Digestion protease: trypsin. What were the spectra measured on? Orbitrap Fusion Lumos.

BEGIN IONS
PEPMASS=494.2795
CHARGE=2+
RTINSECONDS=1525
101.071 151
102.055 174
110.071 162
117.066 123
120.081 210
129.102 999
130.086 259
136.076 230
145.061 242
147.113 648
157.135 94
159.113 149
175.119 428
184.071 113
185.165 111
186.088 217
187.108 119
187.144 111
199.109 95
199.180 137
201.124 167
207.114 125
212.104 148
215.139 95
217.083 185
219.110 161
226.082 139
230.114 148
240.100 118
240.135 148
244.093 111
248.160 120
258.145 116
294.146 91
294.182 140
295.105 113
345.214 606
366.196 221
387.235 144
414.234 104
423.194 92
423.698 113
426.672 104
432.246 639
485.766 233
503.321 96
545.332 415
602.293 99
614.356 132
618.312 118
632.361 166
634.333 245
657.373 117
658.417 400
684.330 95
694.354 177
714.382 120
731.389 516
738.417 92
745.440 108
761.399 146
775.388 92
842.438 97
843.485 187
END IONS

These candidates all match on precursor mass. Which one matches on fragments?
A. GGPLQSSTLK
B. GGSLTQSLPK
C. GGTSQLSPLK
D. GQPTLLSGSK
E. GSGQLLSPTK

E fits best. Number of matched b and y ions: 2 for A, 1 for B, 1 for C, 2 for D and 8 for E.

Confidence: 99%
Interpreted peaks:
imm(Q)	101.07
a2	117.07
y1-H2O	129.10
y1-NH3	130.09
b2	145.06
y1	147.11
b3-H2O	184.07
y2	248.16
y3	345.21
y4-H2O	414.23
y4	432.25
parent-NH3^2	485.77
y5	545.33
y6	658.42
y8	843.49